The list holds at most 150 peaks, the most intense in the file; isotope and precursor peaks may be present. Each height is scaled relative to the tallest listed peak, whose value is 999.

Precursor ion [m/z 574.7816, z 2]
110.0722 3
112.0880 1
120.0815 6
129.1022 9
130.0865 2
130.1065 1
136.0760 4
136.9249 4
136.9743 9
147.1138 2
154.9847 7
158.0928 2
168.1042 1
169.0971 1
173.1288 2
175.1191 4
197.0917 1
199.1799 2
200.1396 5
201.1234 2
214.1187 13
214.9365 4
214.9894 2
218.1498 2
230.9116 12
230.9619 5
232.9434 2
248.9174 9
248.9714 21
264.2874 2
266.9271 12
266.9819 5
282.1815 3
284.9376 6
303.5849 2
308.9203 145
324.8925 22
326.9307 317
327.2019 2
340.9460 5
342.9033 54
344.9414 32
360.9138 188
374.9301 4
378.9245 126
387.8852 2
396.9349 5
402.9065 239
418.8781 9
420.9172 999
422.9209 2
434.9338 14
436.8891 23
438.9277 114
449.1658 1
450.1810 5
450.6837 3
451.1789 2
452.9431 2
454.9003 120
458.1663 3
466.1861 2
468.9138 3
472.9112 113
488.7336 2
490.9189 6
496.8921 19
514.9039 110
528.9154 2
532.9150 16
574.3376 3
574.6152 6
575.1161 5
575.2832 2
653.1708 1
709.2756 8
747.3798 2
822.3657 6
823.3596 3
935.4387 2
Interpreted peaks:
| m/z | ion |
|---|---|
| 112.09 | imm. R-17 |
| 158.09 | y1-17 |
| 175.12 | y1 |
| 197.09 | b2-17 |
| 214.12 | b2 |
| 327.20 | b3 |
| 449.17 | y3-17 |
| 466.19 | y3 |
| 709.28 | y5 |
| 822.37 | y6 |
| 935.44 | y7 |
Potential peptides:
  VNIINEMC[Carbamidomethyl]R, weak, 60%

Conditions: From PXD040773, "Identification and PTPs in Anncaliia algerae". In terms of species, the sample is from Anncaliia algerae. Recorded for this sample: material: purified polar tubes from germinated spores; extract: 2.5% SDS extract. The proteins were cleaved with trypsin. Setup: Q Exactive HF, HCD.